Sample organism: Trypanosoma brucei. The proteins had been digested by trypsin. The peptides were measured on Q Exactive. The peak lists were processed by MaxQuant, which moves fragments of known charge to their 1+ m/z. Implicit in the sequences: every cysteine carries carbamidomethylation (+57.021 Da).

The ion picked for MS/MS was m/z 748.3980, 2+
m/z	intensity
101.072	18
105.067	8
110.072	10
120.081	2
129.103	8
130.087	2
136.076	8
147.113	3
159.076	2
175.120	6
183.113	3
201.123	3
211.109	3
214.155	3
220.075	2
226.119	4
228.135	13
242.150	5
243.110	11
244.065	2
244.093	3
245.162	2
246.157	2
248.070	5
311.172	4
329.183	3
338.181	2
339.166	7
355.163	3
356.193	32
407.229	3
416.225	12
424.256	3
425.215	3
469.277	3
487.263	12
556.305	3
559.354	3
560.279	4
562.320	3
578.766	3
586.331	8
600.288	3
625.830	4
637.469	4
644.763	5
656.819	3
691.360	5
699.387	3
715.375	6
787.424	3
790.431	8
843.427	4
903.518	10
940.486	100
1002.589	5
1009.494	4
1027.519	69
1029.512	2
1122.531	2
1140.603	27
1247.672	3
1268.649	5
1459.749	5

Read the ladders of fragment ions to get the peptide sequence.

Precursor (2+) at m/z 748.3980: neutral mass 1494.781 Da.

The y-ion series, read from the C-terminus, with a start of 19.018 (water plus a proton):
y1 175.120: +156.102 = R
y ion 416.225: +241.105 = a gap that this step does not resolve
y ion 487.263: +71.038 = A
y ion 586.331: +99.068 = V
y ion 715.375: +129.044 = E
y ion 843.427: +128.052 = Q
y ion 940.486: +97.059 = P
y ion 1027.519: +87.033 = S
y ion 1140.603: +113.084 = L/I
MH+ exceeds the last y ion by 355.19, corresponding to a gap that this step does not resolve

b ions, from the N-terminus, starting at a proton (1.007):
b2 228.135: +227.128 = possibly A + R, or L/I + N, or Q + V
b3 356.193: +128.058 = Q
b4 469.277: +113.084 = L/I
b5 556.305: +87.028 = S

From these steps alone: [227.128]QLSPQEVA[241.105]R. Any L could be I.

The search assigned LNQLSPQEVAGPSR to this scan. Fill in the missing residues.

LN weighs 227.127, for the gap of 227.128.
GPS weighs 241.106, for the gap of 241.105.
Whole peptide: calculated 1494.779 Da, measured 1494.781.

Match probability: 0.99
Ion assignments: Q immonium at 101.07 | y1 at 175.12 | int. LS-H2O at 183.11 | int. LS at 201.12 | b2-NH3 at 211.11 | int. QL-CO at 214.16 | int. PQ at 226.12 | b2 at 228.14 | int. QL at 242.15 | int. NQ at 243.11 | int. QLS-H2O at 311.17 | int. QLS at 329.18 | b3-H2O at 338.18 | b3-NH3 at 339.17 | int. PQE at 355.16 | b3 at 356.19 | y4 at 416.23 | b4 at 469.28 | y5 at 487.26 | b5 at 556.31 | y6 at 586.33 | y12-H2O++ at 625.83 | y7 at 715.38 | y8 at 843.43 | y9 at 940.49 | y10 at 1027.52 | y11 at 1140.60